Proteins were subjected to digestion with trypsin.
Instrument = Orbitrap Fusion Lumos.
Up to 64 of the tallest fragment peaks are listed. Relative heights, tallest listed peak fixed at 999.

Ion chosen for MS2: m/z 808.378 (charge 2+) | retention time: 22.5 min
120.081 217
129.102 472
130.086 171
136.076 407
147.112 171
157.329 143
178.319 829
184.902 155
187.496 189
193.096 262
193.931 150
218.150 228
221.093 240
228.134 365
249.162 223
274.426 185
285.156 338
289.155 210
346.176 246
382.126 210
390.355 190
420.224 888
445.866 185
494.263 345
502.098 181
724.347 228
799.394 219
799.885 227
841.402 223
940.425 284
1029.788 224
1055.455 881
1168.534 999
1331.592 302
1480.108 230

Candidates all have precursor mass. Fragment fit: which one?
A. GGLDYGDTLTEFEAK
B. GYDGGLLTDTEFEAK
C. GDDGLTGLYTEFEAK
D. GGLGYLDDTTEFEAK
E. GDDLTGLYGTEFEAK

D (GGLGYLDDTTEFEAK).

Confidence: near certain, 99%
Labelled peaks:
  120.081 immonium F
  129.102 y1-18
  130.086 y1-17
  136.076 immonium Y
  147.112 y1
  193.096 internal GY-28
  218.150 y2
  221.093 internal GY
  228.134 b3
  285.156 b4
  494.263 y4
  724.347 y6
  940.425 y8
  1055.455 y9
  1168.534 y10
  1331.592 y11